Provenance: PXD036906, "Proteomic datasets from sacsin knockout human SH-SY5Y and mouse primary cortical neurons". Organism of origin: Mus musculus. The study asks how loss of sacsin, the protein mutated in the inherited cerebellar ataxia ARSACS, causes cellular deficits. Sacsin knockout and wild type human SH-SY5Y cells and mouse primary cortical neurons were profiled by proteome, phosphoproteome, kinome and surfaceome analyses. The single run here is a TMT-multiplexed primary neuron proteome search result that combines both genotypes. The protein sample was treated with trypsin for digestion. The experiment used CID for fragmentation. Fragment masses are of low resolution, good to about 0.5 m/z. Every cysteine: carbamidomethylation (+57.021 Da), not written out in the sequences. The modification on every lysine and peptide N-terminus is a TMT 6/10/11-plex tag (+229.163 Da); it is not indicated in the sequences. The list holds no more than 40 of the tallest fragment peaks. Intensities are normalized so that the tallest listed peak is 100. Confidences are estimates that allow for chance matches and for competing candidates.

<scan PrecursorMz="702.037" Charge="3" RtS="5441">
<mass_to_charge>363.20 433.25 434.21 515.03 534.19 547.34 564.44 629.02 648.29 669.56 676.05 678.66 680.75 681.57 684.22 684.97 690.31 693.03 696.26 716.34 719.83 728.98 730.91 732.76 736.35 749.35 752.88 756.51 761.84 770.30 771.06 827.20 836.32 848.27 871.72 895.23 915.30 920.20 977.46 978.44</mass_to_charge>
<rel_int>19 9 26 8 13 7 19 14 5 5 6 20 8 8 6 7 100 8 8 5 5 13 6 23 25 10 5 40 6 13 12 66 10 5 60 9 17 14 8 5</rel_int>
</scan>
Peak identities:
ion	m/z
y3	363.20
y4	434.21
y5	547.34
b8^2+	564.44
b9^2+	629.02
y6	648.29
b10^2+	678.66
precursor-18^3+	696.26
b11-18^2+	719.83
b11^2+	728.98
y7	749.35
b12-18^2+	770.30
b13-18^2+	827.20
b13^2+	836.32
y8	848.27
b14^2+	871.72
b15^2+	915.30
y9	977.46
y9 13C	978.44
Best candidate: SELPEDQVEVTTLASTR - 0.90
Mods: only the fixed ones
Chemical formula: C86[13C]4H151N22[15N]O34
Calculated monoisotopic mass: 2103.0898 Da
Share of listed intensity explained: 51%
Species: Mus musculus
Neutral mass: 2103.089 Da